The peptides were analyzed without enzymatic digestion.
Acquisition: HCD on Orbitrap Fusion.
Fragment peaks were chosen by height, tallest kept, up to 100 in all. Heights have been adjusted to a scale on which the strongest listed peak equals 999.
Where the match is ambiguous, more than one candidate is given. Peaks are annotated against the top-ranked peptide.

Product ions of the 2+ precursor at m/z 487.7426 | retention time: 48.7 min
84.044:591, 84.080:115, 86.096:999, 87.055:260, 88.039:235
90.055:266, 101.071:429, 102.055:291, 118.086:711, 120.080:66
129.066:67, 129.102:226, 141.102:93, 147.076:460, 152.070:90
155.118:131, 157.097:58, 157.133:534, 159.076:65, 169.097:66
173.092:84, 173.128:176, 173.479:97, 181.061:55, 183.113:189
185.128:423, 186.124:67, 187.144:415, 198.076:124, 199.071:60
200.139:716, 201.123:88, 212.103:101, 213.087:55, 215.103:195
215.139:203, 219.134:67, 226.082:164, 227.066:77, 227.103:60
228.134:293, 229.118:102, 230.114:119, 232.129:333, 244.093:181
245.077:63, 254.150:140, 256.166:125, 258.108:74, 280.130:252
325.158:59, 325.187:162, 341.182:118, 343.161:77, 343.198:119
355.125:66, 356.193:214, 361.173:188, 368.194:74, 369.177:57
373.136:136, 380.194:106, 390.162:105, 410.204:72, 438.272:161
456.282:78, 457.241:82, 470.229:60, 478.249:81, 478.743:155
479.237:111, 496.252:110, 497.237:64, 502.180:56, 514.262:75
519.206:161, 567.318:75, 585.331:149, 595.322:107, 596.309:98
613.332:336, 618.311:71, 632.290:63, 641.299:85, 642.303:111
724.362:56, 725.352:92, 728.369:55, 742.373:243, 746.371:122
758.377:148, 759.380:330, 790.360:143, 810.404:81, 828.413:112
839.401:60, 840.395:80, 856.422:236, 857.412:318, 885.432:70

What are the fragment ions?
84.044	E-18 immonium
86.096	L/I immonium
88.039	D immonium
90.055	y1
101.071	Q immonium
102.055	E immonium
129.066	y2-18
147.076	y2
157.133	a2
185.128	b2
256.166	b3
258.108	y3-17
325.187	b4-18
343.198	b4
373.136	y4-17
390.162	y4
438.272	b5-18
456.282	b5
478.743	p-18^2+
502.180	y5-17
519.206	y5
567.318	b6-18
585.331	b6
632.290	y6
790.360	y8
810.404	b8-18
828.413	b8
885.432	b9

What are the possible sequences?
ALASIEDQGA
Confidence: 0.98
Other contenders: -
Another precursor seems to contribute: NIQTGVENV [z=2] - y1 118.086, b2 228.134, y2 232.129, b3 356.193, y3 361.173, b4 457.241, b5 514.262, b6 613.332, y6 618.311, b7 742.373, y7 746.371, b8 856.422